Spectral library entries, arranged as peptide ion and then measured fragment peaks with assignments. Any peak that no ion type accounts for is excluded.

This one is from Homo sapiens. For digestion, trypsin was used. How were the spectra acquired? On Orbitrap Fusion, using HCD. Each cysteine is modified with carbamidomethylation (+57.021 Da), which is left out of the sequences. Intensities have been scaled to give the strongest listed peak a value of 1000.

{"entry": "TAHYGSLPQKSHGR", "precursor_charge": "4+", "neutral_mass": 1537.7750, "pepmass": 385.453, "mz_values": [110.072, 136.077, 145.098, 157.109, 158.093, 167.093, 175.120, 185.104, 195.088, 198.125, 209.104, 225.099, 226.120, 232.142, 270.485, 273.135, 292.142, 301.131, 310.152, 347.693, 348.185, 369.201, 405.225, 445.183, 456.234, 584.329, 599.261, 617.272, 695.365, 712.392, 809.441], "intensity_values": [1000, 362, 66, 54, 197, 87, 778, 55, 64, 109, 172, 96, 224, 213, 75, 61, 89, 119, 224, 132, 117, 193, 313, 52, 421, 406, 140, 144, 51, 121, 68], "ann": ["immonium H", "immonium Y", "a2", "y1-H2O", "y1-NH3", "internal HG-CO", "y1", "y3^2", "internal HG", "internal PQ-CO", "internal AH", "internal SH", "internal PQ", "y2", "y7^3", "internal HY-CO", "b3-H2O", "internal HY", "b3", "y6-H2O^2", "y6-NH3^2", "y3", "y7^2", "internal HYGS", "y4", "y5", "b6-H2O", "b6", "y6-NH3", "y6", "y7"]}
Reliability: 99%